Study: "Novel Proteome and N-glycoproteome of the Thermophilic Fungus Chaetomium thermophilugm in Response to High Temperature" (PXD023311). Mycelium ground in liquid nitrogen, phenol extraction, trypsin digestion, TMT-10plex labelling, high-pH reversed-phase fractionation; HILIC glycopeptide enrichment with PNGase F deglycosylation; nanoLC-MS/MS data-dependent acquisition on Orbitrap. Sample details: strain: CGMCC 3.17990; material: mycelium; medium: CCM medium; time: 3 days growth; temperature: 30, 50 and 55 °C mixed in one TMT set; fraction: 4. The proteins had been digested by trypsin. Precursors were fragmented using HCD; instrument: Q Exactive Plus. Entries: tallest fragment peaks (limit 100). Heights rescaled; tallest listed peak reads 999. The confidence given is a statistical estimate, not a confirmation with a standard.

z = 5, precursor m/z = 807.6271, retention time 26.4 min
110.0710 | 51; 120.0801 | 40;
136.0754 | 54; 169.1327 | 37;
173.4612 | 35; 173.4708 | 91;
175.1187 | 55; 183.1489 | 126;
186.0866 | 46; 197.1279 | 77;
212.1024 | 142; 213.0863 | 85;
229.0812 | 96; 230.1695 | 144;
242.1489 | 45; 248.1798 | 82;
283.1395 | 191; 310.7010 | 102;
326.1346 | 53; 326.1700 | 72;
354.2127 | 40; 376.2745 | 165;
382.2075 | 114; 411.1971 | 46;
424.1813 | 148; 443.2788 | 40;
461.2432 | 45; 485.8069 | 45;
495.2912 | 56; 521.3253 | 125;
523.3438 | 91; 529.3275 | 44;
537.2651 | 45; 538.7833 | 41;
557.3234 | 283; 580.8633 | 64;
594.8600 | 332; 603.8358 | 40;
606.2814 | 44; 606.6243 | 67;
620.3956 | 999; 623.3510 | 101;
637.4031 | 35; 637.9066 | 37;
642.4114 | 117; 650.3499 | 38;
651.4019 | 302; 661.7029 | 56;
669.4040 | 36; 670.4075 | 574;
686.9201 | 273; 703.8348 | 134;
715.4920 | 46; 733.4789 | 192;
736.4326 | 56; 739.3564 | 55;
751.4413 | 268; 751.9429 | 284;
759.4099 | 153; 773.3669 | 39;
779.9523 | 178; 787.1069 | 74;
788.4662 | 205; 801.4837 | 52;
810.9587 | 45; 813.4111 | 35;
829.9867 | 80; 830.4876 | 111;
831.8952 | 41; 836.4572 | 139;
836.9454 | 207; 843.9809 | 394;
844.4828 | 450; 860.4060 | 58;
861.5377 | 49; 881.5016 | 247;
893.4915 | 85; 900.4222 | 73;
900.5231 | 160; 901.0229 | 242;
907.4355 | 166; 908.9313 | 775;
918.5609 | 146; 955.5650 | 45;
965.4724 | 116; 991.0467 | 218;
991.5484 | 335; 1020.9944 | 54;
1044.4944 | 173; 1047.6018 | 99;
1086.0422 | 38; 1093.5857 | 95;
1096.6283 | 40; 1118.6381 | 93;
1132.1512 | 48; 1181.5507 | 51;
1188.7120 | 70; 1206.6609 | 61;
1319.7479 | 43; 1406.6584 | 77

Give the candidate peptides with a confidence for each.
(tmt)-VNNIPNPDLIYPGQVLQIPGGQAPQHHAGGNFGASAR
Conf.: firm, 99%

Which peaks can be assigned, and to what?
| m/z | ion |
|---|---|
| 908.9313 | y19++ |
| 670.4075 | b4 |
| 557.3234 | b3 |
| 881.5016 | b6 |
| 283.1395 | int. PGQ |
| 1044.4944 | y11 |
| 907.4355 | y10 |
| 424.1813 | int. PNPD |
| 230.1695 | tag ion |
| 212.1024 | int. PGG |
| 703.8348 | y14++ |
| 642.4114 | a4 |
| 965.4724 | y20++ |
| 382.2075 | int. PGQV |
| 623.3510 | int. PGQVLQ |
| 1093.5857 | b8 |
| 1406.6584 | y14 |
| 900.4222 | y19-NH3++ |
| 326.1700 | int. PDL |
| 1206.6609 | b9 |
| 860.4060 | y18++ |
| 495.2912 | int. PGQVL |
| 175.1187 | y1 |
| 739.3564 | y15++ |
| 1020.9944 | y21-NH3++ |
| 136.0754 | immonium Y |
| 110.0710 | immonium H |
| 1181.5507 | y12 |
| 186.0866 | int. AGG |
| 411.1971 | int. PGGQA |
| 537.2651 | int. PNPDL |
| 461.2432 | y5 |
| 529.3275 | a3 |
| 1319.7479 | b10 |
| 831.8952 | y17++ |
| 120.0801 | immonium F |
| 443.2788 | b2 |
| 650.3499 | int. PNPDLI |
| 1086.0422 | y22++ |

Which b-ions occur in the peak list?
b2, b3, b4, b6, b8, b9 and b10.

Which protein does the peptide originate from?
LysM domain-containing protein (CTHT_0025200, G0S5W8, Chaetomium thermophilum), residues 248 to 284.

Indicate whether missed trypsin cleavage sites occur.
Zero.